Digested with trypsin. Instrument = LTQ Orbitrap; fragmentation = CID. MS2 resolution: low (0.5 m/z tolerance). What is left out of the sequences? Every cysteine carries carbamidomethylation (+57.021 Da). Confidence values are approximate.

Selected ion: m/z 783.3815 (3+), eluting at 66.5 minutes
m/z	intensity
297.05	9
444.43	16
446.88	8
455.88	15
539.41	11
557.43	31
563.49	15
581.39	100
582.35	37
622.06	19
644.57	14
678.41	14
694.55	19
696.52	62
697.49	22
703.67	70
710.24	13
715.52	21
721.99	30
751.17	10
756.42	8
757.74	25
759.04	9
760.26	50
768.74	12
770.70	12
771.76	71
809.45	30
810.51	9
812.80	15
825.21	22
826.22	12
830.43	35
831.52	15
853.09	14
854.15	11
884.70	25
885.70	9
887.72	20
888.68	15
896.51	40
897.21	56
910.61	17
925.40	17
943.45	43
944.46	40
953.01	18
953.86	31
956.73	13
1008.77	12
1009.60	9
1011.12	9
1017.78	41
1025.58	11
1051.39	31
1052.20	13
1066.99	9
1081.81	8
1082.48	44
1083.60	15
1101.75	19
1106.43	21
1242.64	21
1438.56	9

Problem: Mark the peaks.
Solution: 581.39 -> y5, 696.52 -> y6, 809.45 -> y7, 910.61 -> y8, 455.88 -> y8++, 1025.58 -> y9, 1082.48 -> y10, 1242.64 -> y11, 622.06 -> y11++, 703.67 -> y12++, 760.26 -> y13++, 853.09 -> y14++, 896.51 -> y15++, 953.01 -> y16++, 1017.78 -> y17++, 1081.81 -> y18++, 444.43 -> b4, 557.43 -> b5, 830.43 -> b7, 943.45 -> b8, 1106.43 -> b9, 1438.56 -> b12, 770.70 -> b13++, 884.70 -> b15++, 1051.39 -> b18++, 1101.75 -> b19++, 678.41 -> y6-H2O, 925.40 -> b8-H2O, 582.35 -> y5 isotope, 697.49 -> y6 isotope, 810.51 -> y7 isotope, 831.52 -> b7 isotope, 1083.60 -> y10 isotope

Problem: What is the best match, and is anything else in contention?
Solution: {"ADKEISWIYCGDTIDPVHTK": "confident, 99%"}